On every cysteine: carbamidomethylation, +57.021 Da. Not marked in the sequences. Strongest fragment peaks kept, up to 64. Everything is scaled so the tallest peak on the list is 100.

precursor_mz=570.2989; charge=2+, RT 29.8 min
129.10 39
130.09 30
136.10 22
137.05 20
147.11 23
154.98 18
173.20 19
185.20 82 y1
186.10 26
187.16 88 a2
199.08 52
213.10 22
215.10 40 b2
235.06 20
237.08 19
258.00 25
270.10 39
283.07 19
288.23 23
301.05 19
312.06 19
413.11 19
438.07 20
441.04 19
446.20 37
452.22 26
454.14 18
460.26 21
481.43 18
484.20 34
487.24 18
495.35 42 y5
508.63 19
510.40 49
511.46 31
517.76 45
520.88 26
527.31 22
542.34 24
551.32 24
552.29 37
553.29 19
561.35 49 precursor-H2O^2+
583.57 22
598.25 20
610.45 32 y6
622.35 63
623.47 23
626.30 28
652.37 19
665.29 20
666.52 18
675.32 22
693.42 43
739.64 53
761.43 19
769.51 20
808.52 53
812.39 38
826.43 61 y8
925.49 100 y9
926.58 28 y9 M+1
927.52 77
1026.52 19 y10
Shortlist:
#1 LTVSEDGPGVR(+10.01) [confident]
Calculated mass: 1138.5858 Da | Matched intensity: 26% | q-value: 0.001 | Species: Homo sapiens | Neutral mass: 1138.583 Da | Residues the ladder does not order: S4-E5, G7-V10

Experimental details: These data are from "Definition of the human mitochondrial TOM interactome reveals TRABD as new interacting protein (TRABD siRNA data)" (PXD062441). The biological material was derived from Homo sapiens. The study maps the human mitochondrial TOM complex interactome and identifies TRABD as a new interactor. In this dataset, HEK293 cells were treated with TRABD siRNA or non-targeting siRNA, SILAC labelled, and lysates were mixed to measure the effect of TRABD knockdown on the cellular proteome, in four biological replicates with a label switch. Conditions of this sample: strain: HEK293 Flp-In T-REx; material: whole cell lysate; medium: SILAC DMEM high glucose with 10% dialyzed FBS; time: 72 h after siRNA transfection; silac mix: TRABD siRNA versus non-targeting siRNA. Proteins were proteolysed with trypsin. Tandem mass spectra were obtained on Orbitrap Ascend by means of HCD fragmentation. Expect fragment mass errors of up to 0.5 m/z.